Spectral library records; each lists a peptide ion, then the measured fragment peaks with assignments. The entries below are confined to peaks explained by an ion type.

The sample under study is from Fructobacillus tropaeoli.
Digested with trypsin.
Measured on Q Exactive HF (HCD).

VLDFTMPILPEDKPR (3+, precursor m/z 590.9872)
m/z 70.066 rel 311 assignment P immonium
m/z 72.081 rel 1000 assignment V immonium
m/z 74.061 rel 48 assignment T immonium
m/z 84.045 rel 43 assignment E-18 immonium
m/z 84.081 rel 42 assignment K-17 immonium
m/z 86.097 rel 963 assignment L/I immonium
m/z 104.053 rel 88 assignment M immonium
m/z 120.081 rel 109 assignment F immonium
m/z 175.119 rel 31 assignment y1
m/z 183.149 rel 155 assignment internal-PI-28
m/z 185.165 rel 631 assignment a2
m/z 201.123 rel 26 assignment internal-LD-28
m/z 205.100 rel 40 assignment internal-TM-28
m/z 211.144 rel 198 assignment internal-PI
m/z 213.159 rel 190 assignment b2
m/z 227.103 rel 23 assignment internal-PE
m/z 229.119 rel 32 assignment internal-LD
m/z 231.112 rel 26 assignment internal-FT-18
m/z 233.096 rel 23 assignment internal-TM
m/z 235.108 rel 91 assignment internal-DF-28
m/z 249.123 rel 31 assignment internal-FT
m/z 263.103 rel 118 assignment internal-DF
m/z 272.173 rel 65 assignment y2
m/z 324.228 rel 94 assignment internal-PIL
m/z 328.187 rel 89 assignment b3
m/z 342.185 rel 24 assignment internal-MPI
m/z 346.139 rel 204 assignment internal-DFT-18
m/z 364.150 rel 200 assignment internal-DFT
m/z 371.198 rel 38 assignment y6^2+
m/z 400.266 rel 123 assignment y3
m/z 515.293 rel 42 assignment y4
m/z 532.808 rel 33 assignment y9^2+
m/z 741.389 rel 192 assignment y6
Conf.: 0.99

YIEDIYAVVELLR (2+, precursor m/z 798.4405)
m/z 72.081 rel 319 assignment V immonium
m/z 84.045 rel 135 assignment E-18 immonium
m/z 86.097 rel 1000 assignment L/I immonium
m/z 102.055 rel 73 assignment E immonium
m/z 136.076 rel 529 assignment Y immonium
m/z 175.119 rel 91 assignment y1
m/z 201.123 rel 55 assignment internal-DI-28
m/z 215.139 rel 29 assignment internal-IE-28
m/z 227.175 rel 26 assignment internal-LL
m/z 229.118 rel 28 assignment internal-DI
m/z 243.134 rel 48 assignment internal-IE
m/z 245.076 rel 42 assignment internal-ED
m/z 249.159 rel 723 assignment a2
m/z 277.154 rel 254 assignment b2
m/z 358.159 rel 126 assignment internal-IED
m/z 401.288 rel 62 assignment y3
m/z 406.197 rel 50 assignment b3
m/z 521.224 rel 118 assignment b4
m/z 530.333 rel 32 assignment y4
m/z 629.395 rel 73 assignment y5
m/z 728.464 rel 41 assignment y6
Conf.: 0.99

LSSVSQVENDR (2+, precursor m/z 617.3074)
m/z 60.045 rel 87 assignment S immonium
m/z 72.081 rel 233 assignment V immonium
m/z 86.097 rel 1000 assignment L/I immonium
m/z 101.071 rel 62 assignment Q immonium
m/z 159.113 rel 241 assignment internal-SV-28
m/z 173.129 rel 277 assignment a2
m/z 175.120 rel 191 assignment y1
m/z 183.113 rel 108 assignment b2-18
m/z 187.107 rel 79 assignment internal-SV
m/z 201.123 rel 242 assignment b2
m/z 216.098 rel 92 assignment internal-SQ
m/z 256.129 rel 80 assignment internal-SSV-18
m/z 270.145 rel 515 assignment b3-18
m/z 274.140 rel 38 assignment internal-SSV
m/z 288.155 rel 76 assignment b3
m/z 290.144 rel 33 assignment y2
m/z 315.166 rel 26 assignment internal-VSQ
m/z 369.212 rel 70 assignment b4-18
m/z 387.163 rel 24 assignment y3-17
m/z 404.190 rel 121 assignment y3
m/z 533.232 rel 182 assignment y4
m/z 632.299 rel 176 assignment y5
m/z 760.353 rel 35 assignment y6
m/z 847.399 rel 125 assignment y7
Conf.: 0.99

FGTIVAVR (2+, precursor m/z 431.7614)
m/z 72.081 rel 187 assignment V immonium
m/z 74.061 rel 129 assignment T immonium
m/z 86.097 rel 685 assignment L/I immonium
m/z 120.081 rel 1000 assignment F immonium
m/z 143.118 rel 39 assignment internal-VA-28
m/z 158.093 rel 46 assignment y1-17
m/z 159.076 rel 40 assignment internal-GT
m/z 171.113 rel 35 assignment internal-VA
m/z 175.119 rel 267 assignment y1
m/z 177.102 rel 92 assignment a2
m/z 187.144 rel 136 assignment internal-TI-28
m/z 197.128 rel 71 assignment internal-TI-18
m/z 205.097 rel 171 assignment b2
m/z 215.138 rel 39 assignment internal-TI
m/z 257.160 rel 51 assignment y2-17
m/z 274.188 rel 32 assignment y2
m/z 288.134 rel 79 assignment b3-18
m/z 306.144 rel 81 assignment b3
m/z 328.197 rel 35 assignment y3-17
m/z 345.224 rel 183 assignment y3
m/z 349.220 rel 38 assignment y7-18^2+
m/z 444.293 rel 549 assignment y4
m/z 557.377 rel 165 assignment y5
m/z 658.422 rel 81 assignment y6
m/z 697.433 rel 44 assignment y7-18
m/z 715.445 rel 106 assignment y7
Conf.: 0.99

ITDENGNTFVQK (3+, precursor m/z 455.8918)
m/z 72.081 rel 285 assignment V immonium
m/z 74.061 rel 167 assignment y1^2+
m/z 84.045 rel 94 assignment E-18 immonium
m/z 84.081 rel 171 assignment K-17 immonium
m/z 86.097 rel 1000 assignment L/I immonium
m/z 87.056 rel 175 assignment N immonium
m/z 88.040 rel 70 assignment D immonium
m/z 101.071 rel 41 assignment Q immonium
m/z 102.055 rel 65 assignment E immonium
m/z 120.081 rel 153 assignment F immonium
m/z 129.103 rel 176 assignment y1-18
m/z 130.087 rel 68 assignment y1-17
m/z 147.113 rel 150 assignment y1
m/z 187.144 rel 127 assignment a2
m/z 189.087 rel 48 assignment internal-TD-28
m/z 199.072 rel 31 assignment internal-TD-18
m/z 200.140 rel 21 assignment internal-VQ-28
m/z 215.139 rel 67 assignment b2
m/z 217.082 rel 160 assignment internal-TD
m/z 221.129 rel 39 assignment internal-TF-28
m/z 228.135 rel 66 assignment internal-VQ
m/z 245.077 rel 60 assignment internal-DE
m/z 249.125 rel 22 assignment internal-TF
m/z 257.161 rel 66 assignment y2-18
m/z 258.144 rel 105 assignment y2-17
m/z 275.172 rel 97 assignment y2
m/z 346.125 rel 23 assignment internal-TDE
m/z 374.240 rel 103 assignment y3
m/z 459.204 rel 18 assignment b4
m/z 521.307 rel 58 assignment y4
m/z 622.356 rel 27 assignment y5
Conf.: 0.99